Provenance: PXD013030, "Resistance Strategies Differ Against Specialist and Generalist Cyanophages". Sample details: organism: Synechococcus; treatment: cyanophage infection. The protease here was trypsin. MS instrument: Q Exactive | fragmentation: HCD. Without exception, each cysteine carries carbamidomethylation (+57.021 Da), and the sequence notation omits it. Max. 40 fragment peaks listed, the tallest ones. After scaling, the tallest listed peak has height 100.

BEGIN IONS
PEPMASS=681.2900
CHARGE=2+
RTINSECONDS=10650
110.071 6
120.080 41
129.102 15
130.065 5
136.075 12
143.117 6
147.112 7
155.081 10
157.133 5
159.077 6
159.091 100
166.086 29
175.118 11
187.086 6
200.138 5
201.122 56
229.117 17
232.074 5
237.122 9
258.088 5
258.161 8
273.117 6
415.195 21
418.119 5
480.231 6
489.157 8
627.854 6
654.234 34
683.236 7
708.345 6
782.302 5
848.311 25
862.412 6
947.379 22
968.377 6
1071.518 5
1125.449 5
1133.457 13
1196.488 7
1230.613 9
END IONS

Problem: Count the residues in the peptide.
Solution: Number of residues: 11.

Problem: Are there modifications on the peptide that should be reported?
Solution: No modification to report.

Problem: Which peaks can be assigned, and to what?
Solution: 166.086 y1 +F; 237.122 y2 +A; 654.234 y5 +PCC; 848.311 y7 +GH; 947.379 y8 +V; 1133.457 y9 +W; 229.117 b2 +DL; 415.195 b3 +W; 708.345 b6 +VGH; 1125.449 b9 +PCC; 1196.488 b10 +A; 201.122 a2; 232.074 CA internal; 258.088 PC internal; 418.119 PCC internal; 480.231 WVGH internal; 489.157 PCCA internal; 110.071 imm(H); 120.080 imm(F); 159.091 imm(W)

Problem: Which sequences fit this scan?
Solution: DLWVGHPCCAF
Confidence: near certain, 99%

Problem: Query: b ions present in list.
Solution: b2, b3, b6, b9 and b10.

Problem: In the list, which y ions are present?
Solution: y1, y2, y5, y7, y8 and y9.

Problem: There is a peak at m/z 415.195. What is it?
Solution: The peak at m/z 415.195 is assigned to b3, which represents the first 3 residues (DLW), charge 1+.